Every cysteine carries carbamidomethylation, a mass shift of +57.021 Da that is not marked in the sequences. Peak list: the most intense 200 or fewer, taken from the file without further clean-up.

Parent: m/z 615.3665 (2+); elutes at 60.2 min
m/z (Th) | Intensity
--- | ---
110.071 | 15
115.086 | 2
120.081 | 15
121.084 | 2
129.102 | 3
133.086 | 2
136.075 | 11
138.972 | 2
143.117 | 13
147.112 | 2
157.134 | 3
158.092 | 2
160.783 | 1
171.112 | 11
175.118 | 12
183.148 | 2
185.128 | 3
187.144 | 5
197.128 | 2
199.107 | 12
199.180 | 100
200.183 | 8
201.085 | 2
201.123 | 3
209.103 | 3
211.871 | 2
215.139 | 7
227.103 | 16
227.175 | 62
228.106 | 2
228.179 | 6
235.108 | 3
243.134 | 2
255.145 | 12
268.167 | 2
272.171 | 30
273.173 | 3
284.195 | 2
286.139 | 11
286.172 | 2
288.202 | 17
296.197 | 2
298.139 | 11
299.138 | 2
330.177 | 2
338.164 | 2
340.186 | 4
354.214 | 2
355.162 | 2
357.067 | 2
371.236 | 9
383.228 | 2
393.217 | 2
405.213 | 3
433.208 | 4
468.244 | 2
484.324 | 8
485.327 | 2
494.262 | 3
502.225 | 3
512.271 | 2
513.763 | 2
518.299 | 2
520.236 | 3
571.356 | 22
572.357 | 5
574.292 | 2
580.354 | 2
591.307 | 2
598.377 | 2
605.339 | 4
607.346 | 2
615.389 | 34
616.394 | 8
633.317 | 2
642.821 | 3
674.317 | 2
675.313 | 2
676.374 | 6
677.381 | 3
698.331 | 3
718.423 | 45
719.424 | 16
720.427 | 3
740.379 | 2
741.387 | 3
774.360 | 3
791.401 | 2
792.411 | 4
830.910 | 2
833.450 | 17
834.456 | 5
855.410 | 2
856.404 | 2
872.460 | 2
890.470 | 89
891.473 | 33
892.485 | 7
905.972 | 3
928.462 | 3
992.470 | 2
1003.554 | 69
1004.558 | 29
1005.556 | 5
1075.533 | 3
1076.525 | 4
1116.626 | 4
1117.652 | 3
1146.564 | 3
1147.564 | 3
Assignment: LLIGDFSLVPR
Confidence: 99%
PTMs: none
Elemental formula: C58H96N14O15
Precursor error: +0.4 ppm
Intensity explained: 69%
Backbone bonds with an ion: 9 of 10
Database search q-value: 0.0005
Measured neutral mass: 1228.718 Da
Interpreted peaks: 199.180: a2, 890.470: y8, 1003.554: y9, 227.175: b2, 718.423: y6, 891.473: y8 isotope, 272.171: y2, 1004.558: y9 isotope, 571.356: y5, 833.450: y7, 719.424: y6 isotope, 120.081: imm. F, 143.117: internal IG-CO, 175.118: y1, 255.145: y2-NH3, 171.112: internal IG, 286.139: internal IGD, 371.236: y3, 200.183: a2 isotope, 484.324: y4, 228.179: b2 isotope, 1005.556: y9 2nd isotope, 572.357: y5 isotope, 834.456: y7 isotope, 433.208: internal IGDF, 235.108: internal FS, 720.427: y6 2nd isotope, 273.173: y2 isotope, 201.123: internal SL, 354.214: y3-NH3, 872.460: y8-H2O, 284.195: internal LIG, 197.128: internal VP, 485.327: y4 isotope, 121.084: imm. F isotope, 158.092: y1-NH3

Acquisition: Proteolysis was carried out with trypsin. Note that the data were acquired on Q Exactive with HCD fragmentation.